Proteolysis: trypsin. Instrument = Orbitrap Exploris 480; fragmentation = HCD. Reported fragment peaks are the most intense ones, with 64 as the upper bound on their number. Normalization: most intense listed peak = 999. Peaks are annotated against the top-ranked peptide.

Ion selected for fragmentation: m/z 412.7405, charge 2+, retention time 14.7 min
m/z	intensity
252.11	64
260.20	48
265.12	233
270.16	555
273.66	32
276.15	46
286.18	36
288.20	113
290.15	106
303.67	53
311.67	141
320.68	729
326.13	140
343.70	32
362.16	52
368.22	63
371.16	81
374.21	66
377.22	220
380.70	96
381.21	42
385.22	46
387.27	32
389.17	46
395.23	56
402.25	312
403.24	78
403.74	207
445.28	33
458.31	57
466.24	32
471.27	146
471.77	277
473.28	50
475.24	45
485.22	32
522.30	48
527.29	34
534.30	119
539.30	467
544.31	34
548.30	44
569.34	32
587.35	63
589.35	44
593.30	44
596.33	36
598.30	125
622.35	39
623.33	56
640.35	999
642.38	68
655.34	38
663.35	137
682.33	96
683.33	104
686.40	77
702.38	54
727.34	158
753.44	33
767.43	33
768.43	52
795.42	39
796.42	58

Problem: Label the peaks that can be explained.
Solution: 288.20 -> y(2) | 402.25 -> y(3) | 539.30 -> y(4) | 270.16 -> y(4)^2 | 640.35 -> y(5) | 320.68 -> y(5)^2 | 753.44 -> y(6) | 377.22 -> y(6)^2 | 286.18 -> b(3) | 385.22 -> y(3)-NH3 | 623.33 -> y(5)-NH3 | 311.67 -> y(5)-H2O^2 | 368.22 -> y(6)-H2O^2 | 403.74 -> prec-H2O^2 | 252.11 -> internal HN | 466.24 -> internal LTHN

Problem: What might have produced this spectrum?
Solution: ALTHNLR (very high, 98%)

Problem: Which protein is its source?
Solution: D-alanine-D-alanine ligase family protein (MXAN_4097, Q1D4Z8), residues 4 to 10.